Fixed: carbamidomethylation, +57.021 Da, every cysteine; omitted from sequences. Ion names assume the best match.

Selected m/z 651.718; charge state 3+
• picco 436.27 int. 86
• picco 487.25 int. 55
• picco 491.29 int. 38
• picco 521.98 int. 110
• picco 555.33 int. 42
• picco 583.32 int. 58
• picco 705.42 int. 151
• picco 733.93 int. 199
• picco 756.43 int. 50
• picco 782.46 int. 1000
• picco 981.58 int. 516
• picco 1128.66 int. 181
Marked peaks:
487.25 → y5
756.43 → y8
981.58 → y10
491.29 → y10++
1128.66 → y11
705.42 → y14++
782.46 → y16++
733.93 → b14++
583.32 → int(PGPLAF)
Candidate: LYIPGPLAFPKGLVSAPGR (prob. 0.90)
Mods: none; Cleavages seen: 6 of 18; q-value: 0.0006; Stretches of unproven order: L1-I3, P4-G5, P6-A8, P10-K11, G12-V14, S15-R19

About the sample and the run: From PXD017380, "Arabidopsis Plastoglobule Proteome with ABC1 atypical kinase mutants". Source species: Arabidopsis thaliana. Sample details: strain: Col-0; time: 2.5 weeks growth; medium: soil, 16 hour photoperiod. Enzyme used for proteolysis: trypsin. The mass spectrometer used for acquisition was Q Exactive.